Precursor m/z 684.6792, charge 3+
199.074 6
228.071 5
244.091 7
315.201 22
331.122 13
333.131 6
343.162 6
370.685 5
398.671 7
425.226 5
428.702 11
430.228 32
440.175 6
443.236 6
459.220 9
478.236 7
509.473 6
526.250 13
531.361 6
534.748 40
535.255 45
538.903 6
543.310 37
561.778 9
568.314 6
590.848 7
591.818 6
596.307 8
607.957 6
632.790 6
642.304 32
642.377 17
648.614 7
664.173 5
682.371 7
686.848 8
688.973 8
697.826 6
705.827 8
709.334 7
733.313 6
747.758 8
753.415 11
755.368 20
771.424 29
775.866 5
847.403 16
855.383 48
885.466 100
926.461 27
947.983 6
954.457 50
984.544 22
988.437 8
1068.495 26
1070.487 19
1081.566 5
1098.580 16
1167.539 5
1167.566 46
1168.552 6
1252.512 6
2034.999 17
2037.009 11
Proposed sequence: SGDAKPSPDVNVNEVLDPAK, probability 0.99
Molecular formula: C87H142N24O33
Calculated mass: 2051.0171 Da
Mass error: -0.7 ppm
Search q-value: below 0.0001
Protein: DUF1232 domain-containing protein (CCNA_00122, A0A0H3C3T9)
Residues: 2-21
Measured neutral mass: 2051.016 Da
Order not fixed by the main ion series: S1-A4, P6-P8, P18-K20
Interpreted peaks:
y8+	885.466
b10+	954.457
b9+	855.383
b12+	1167.566
b11++	534.748
y5+	543.310
y4+	430.228
y7+	771.424
a10+	926.461
b11+	1068.495
y9+	984.544
y3+	315.201
b15++	755.368
y6+	642.377
y10+	1098.580
b4+	331.122
y7-H2O+	753.415
b5+	459.220
b14++	705.827
internal-NE	244.091
b13-NH3++	632.790
y8++	443.236
internal-VNE	343.162
y10-NH3+	1081.566
b8++	370.685

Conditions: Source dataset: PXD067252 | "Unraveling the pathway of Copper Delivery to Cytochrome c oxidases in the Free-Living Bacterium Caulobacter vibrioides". Taxon: Caulobacter vibrioides NA1000. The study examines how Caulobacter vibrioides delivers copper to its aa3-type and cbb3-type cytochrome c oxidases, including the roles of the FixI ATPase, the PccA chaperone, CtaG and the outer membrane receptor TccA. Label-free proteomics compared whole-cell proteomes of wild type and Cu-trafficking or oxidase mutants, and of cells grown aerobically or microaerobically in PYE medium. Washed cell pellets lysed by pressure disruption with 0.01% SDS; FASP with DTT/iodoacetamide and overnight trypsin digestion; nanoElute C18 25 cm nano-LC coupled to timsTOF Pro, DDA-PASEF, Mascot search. Sample details: strain: NA1000; material: whole cells. For digestion, trypsin was used. MS used: timsTOF Pro.